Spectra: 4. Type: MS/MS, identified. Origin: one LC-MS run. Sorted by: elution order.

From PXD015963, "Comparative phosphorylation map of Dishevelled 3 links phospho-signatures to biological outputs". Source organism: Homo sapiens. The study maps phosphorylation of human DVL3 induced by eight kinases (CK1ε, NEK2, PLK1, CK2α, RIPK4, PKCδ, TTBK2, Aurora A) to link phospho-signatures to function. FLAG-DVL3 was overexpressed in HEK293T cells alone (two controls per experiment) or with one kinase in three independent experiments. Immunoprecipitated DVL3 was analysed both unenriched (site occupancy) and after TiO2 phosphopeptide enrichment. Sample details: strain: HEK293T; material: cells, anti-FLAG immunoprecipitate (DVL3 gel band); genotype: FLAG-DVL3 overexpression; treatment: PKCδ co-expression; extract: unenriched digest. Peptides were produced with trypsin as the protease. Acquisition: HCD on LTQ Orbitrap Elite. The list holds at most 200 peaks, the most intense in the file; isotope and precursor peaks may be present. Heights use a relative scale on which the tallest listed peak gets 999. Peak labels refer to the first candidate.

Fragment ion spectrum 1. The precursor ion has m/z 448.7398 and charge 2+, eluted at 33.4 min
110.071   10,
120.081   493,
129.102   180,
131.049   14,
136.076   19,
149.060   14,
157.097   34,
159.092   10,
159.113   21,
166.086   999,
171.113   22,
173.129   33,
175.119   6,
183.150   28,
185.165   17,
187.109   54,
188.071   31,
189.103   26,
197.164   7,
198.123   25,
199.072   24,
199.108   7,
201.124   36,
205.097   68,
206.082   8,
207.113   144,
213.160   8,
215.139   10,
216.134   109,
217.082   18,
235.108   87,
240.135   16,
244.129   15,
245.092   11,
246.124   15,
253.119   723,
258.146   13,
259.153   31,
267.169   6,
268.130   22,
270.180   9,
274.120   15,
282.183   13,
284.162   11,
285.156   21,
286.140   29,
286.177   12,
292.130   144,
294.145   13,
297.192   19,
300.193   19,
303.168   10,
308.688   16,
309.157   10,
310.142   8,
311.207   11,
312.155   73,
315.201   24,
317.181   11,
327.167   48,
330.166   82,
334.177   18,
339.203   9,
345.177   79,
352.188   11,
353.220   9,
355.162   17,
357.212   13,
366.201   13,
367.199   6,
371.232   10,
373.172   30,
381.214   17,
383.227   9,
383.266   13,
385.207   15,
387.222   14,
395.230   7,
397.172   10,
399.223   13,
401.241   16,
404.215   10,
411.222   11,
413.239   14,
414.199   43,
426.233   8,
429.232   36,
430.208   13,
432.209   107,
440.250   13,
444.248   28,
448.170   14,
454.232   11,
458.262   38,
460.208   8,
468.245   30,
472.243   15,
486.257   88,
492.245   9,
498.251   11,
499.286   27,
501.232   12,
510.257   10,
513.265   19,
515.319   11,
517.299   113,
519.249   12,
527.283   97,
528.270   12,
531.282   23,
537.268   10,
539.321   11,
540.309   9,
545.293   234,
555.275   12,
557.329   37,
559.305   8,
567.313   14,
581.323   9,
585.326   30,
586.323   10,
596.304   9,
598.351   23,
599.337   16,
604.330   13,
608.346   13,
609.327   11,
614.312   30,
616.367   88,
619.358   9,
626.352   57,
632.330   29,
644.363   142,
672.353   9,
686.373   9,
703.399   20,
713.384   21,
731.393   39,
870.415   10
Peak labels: y1 at 166.086 | y2 at 253.119 | y3 at 352.188 | b2 at 216.134 | b3 at 345.177 | b4 at 432.209 | b5 at 545.293 | b6 at 644.363 | b7 at 731.393 | b7^2 at 366.201 | y2-18 at 235.108 | y3-18 at 334.177 | b2-18 at 198.123 | b2-17 at 199.108 | b3-18 at 327.167 | b4-18 at 414.199 | b5-18 at 527.283 | b5-17 at 528.270 | b6-18 at 626.352 | b7-18 at 713.384 | a3 at 317.181 | a4 at 404.215 | a5 at 517.299 | a6 at 616.367 | a7 at 703.399 | int(VS-28) at 159.113 | int(SL-28) at 173.129 | int(LV-28) at 185.165 | int(VS) at 187.109 | int(ES-18) at 199.072 | int(SL) at 201.124 | int(LV) at 213.160 | int(ES) at 217.082 | int(KE-18) at 240.135 | int(KE) at 258.146 | int(SLV-18) at 282.183 | int(SLV) at 300.193 | int(ESL-18) at 312.155 | int(ESL) at 330.166 | int(SLVS) at 387.222 | int(ESLV) at 429.232 | int(KESL) at 458.262 | immonium F at 120.081
Assignment: SKESLVSF - 0.99

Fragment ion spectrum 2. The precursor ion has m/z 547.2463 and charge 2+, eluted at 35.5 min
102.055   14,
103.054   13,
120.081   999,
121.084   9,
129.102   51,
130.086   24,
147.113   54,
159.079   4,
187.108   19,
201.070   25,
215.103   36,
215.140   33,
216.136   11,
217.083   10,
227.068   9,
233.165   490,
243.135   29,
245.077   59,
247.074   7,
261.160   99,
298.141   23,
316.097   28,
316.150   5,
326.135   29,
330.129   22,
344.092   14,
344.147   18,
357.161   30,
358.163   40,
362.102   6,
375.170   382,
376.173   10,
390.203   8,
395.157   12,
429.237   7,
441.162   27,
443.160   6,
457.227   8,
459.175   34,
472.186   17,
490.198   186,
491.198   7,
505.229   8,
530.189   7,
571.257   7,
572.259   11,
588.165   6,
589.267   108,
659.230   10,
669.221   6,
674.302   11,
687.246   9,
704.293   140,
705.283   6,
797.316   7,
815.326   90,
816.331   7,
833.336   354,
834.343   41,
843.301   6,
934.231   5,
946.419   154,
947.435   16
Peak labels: y1 at 147.113 | y2 at 375.170 | y3 at 490.198 | y4 at 589.267 | y5 at 704.293 | y6 at 833.336 | y7 at 946.419 | b2 at 261.160 | b3 at 390.203 | b4 at 505.229 | y1-18 at 129.102 | y1-17 at 130.086 | y2-18 at 357.161 | y3-18 at 472.186 | y4-18 at 571.257 | y6-18 at 815.326 | a2 at 233.165 | int(DV-28) at 187.108 | int(DV) at 215.103 | int(LE-28) at 215.140 | int(ED-28) at 217.083 | int(ED-18) at 227.068 | int(LE) at 243.135 | int(ED) at 245.077 | int(DC[+125.0477]-28) at 316.097 | int(EDV-18) at 326.135 | int(DVD) at 330.129 | int(DC[+125.0477]) at 344.092 | int(EDV) at 344.147 | int(LED) at 358.163 | int(VDC[+125.0477]) at 443.160 | int(LEDV) at 457.227 | int(EDVD) at 459.175 | immonium E at 102.055 | immonium F at 120.081 | immonium F M+1 at 121.084 | y2 M+1 at 376.173 | y3 M+1 at 491.198 | y6-18 M+1 at 816.331 | y6 M+1 at 834.343
Assignment: FLEDVDC[+125.0477]K - 0.90

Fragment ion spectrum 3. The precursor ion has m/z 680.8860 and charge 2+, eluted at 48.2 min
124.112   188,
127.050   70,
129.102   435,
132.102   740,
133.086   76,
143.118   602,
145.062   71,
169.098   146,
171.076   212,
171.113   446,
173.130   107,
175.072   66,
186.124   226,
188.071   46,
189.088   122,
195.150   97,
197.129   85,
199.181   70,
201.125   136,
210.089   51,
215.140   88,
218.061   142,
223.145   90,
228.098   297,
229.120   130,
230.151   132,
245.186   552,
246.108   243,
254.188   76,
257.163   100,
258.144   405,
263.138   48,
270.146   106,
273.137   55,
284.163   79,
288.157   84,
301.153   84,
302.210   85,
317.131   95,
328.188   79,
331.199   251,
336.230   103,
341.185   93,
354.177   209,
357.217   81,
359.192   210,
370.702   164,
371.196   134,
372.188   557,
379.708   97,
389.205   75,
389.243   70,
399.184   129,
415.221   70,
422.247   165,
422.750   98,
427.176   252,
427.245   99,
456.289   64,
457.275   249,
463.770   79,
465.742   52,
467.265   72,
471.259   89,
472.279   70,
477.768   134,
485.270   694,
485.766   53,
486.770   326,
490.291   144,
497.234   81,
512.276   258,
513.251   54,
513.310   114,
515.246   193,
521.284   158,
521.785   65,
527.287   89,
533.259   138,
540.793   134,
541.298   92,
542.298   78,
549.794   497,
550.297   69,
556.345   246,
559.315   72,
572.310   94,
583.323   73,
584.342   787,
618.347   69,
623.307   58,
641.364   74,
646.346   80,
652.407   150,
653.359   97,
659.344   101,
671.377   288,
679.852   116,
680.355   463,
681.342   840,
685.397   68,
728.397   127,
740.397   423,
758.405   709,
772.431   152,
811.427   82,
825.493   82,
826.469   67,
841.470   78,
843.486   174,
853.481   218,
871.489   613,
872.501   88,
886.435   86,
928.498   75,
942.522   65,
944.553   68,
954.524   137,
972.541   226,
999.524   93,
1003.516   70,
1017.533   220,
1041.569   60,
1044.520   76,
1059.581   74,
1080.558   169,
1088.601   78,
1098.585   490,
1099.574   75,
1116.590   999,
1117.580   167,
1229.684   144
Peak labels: y1 at 132.102 | y2 at 245.186 | y3 at 302.210 | y4 at 389.243 | y5 at 490.291 | b3 at 257.163 | b4 at 372.188 | b5 at 485.270 | b6 at 584.342 | b7 at 671.377 | b8 at 758.405 | b8^2 at 379.708 | b9 at 871.489 | b10 at 972.541 | b10^2 at 486.770 | b11 at 1059.581 | b12 at 1116.590 | b13 at 1229.684 | y5-18 at 472.279 | b4-18 at 354.177 | b5-18 at 467.265 | b7-18 at 653.359 | b8-18 at 740.397 | b8-18^2 at 370.702 | b8-17^2 at 371.196 | b9-18 at 853.481 | b9-18^2 at 427.245 | b10-18 at 954.524 | b10-18^2 at 477.768 | b11-18 at 1041.569 | b11-18^2 at 521.284 | b12-18 at 1098.585 | b12-17 at 1099.574 | b12-18^2 at 549.794 | a5 at 457.275 | a6 at 556.345 | a12 at 1088.601 | int(SG-18) at 127.050 | int(GL-28) at 143.118 | int(SG) at 145.062 | int(TS-18) at 171.076 | int(GL) at 171.113 | int(SL-28) at 173.130 | int(SS) at 175.072 | int(GK) at 186.124 | int(TS) at 189.088 | int(LT-18) at 197.129 | int(SL) at 201.125 | int(LT) at 215.140 | int(TSG-18) at 228.098 | int(DL) at 229.120 | int(TSG) at 246.108 | int(SGL) at 258.144 | int(SSL-18) at 270.146 | int(SSL) at 288.157 | int(GKD) at 301.153 | int(DLV) at 328.188 | int(LTSG) at 359.192 | int(SSLT) at 389.205 | int(DLVS) at 415.221 | b11-18^2 M+1 at 521.785 | b12-18^2 M+1 at 550.297
Assignment: AGKDLVSSLTSGLL - 0.99

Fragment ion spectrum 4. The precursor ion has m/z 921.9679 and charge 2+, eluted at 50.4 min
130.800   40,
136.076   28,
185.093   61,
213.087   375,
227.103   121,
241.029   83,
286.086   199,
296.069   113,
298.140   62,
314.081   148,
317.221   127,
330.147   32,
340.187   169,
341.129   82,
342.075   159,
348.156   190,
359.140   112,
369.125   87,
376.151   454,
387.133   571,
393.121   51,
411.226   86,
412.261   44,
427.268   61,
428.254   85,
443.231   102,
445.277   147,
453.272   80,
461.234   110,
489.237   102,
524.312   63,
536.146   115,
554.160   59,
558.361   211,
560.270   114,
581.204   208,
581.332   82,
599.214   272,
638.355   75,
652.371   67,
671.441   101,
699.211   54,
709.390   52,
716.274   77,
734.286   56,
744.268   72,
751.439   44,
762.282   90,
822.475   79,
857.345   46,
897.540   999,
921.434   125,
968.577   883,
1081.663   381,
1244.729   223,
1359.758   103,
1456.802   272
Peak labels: y3 at 317.221 | y4 at 445.277 | y5 at 558.361 | y6 at 671.441 | y8 at 897.540 | y9 at 968.577 | y10 at 1081.663 | y11 at 1244.729 | y12 at 1359.758 | y13 at 1456.802 | b2 at 286.086 | b3 at 387.133 | b5 at 599.214 | b6 at 762.282 | y4-18 at 427.268 | y4-17 at 428.254 | b3-18 at 369.125 | b5-18 at 581.204 | b6-18 at 744.268 | b7-18 at 857.345 | a3 at 359.140 | a6 at 734.286 | int(PD-28) at 185.093 | int(PD) at 213.087 | int(PE) at 227.103 | int(APE) at 298.140 | int(PEI) at 340.187 | int(PDY) at 376.151 | int(IAPE) at 411.226 | int(PEIL) at 453.272 | int(PDYI) at 489.237 | int(PDYIA) at 560.270 | int(PEILQ) at 581.332 | int(PEILQG) at 638.355 | immonium Y at 136.076
Assignment: C[+125.0477]GTPDYIAPEILQGLK - 0.90